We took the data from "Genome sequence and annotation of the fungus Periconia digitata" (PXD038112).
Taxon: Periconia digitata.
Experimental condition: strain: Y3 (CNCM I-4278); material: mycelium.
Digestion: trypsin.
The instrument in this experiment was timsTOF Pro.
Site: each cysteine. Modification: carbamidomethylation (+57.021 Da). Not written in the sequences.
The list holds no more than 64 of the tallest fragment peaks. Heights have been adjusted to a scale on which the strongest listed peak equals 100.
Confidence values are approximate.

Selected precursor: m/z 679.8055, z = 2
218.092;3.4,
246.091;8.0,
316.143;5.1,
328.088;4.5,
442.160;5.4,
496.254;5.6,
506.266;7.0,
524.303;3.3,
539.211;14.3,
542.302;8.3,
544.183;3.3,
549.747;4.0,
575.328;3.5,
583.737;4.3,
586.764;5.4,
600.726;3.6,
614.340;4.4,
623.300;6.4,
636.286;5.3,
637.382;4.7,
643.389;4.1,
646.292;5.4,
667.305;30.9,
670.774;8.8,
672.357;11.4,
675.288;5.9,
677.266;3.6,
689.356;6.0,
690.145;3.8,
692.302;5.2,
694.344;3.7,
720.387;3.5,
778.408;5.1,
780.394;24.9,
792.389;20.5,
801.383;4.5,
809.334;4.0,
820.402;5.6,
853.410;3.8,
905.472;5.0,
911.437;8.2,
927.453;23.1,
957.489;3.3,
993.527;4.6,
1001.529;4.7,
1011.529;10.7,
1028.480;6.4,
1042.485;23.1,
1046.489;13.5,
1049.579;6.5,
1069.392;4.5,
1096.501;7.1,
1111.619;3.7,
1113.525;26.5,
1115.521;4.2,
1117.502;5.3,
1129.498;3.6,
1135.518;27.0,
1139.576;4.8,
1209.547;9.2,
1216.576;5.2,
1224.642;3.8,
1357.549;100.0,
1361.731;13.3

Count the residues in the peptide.
The peptide has 11 residues.

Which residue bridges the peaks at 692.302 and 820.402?
The spacing comes out at 128.100. That corresponds to lysine (K), residue mass 128.095.

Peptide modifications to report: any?
No, none.

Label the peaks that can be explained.
218.092: a2, 246.091: b2, 442.160: y3, 539.211: y4, 667.305: y5, 675.288: b6-NH3, 692.302: b6, 780.394: y6, 820.402: b7, 927.453: y7, 1028.480: b9-H2O, 1042.485: y8, 1046.489: b9, 1096.501: y9-NH3, 1113.525: y9, 1209.547: b10

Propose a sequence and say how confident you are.
  NMADFIKPEYM	0.99

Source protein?
Cytochrome c oxidase subunit 4, mitochondrial (PDIGIT_LOCUS7793, A0A9W4UHC9), residues 191 to 201.